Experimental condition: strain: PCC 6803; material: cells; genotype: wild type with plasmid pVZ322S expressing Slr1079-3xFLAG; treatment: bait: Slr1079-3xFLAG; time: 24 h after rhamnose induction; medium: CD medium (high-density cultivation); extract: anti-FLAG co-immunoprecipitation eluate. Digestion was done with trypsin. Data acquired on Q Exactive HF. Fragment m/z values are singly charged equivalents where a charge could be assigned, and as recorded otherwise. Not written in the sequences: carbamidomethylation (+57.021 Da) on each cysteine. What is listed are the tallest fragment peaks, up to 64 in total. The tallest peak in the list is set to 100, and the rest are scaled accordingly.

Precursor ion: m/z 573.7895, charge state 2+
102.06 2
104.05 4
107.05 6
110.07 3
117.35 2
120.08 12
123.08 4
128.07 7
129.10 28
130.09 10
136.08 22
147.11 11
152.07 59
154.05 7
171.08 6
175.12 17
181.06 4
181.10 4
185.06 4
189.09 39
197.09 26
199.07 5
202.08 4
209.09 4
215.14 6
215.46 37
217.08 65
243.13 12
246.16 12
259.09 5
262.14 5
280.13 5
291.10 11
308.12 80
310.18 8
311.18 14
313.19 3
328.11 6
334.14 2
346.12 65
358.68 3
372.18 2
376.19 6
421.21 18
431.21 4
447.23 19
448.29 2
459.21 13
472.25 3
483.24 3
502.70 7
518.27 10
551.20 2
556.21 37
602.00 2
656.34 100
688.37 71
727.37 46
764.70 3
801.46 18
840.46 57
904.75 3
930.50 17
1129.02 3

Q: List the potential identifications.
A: SEELLGAASNR
Match confidence: near certain, 99%
Other contenders: none

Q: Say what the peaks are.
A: [(102.06, "imm E"), (175.12, "y1"), (189.09, "a2"), (199.07, "b2-18"), (217.08, "b2"), (313.19, "internal LGAA"), (328.11, "b3-18"), (346.12, "b3"), (372.18, "internal EEL"), (376.19, "y3"), (431.21, "a4"), (447.23, "y4"), (459.21, "b4"), (518.27, "y5"), (688.37, "y7"), (801.46, "y8"), (930.50, "y9")]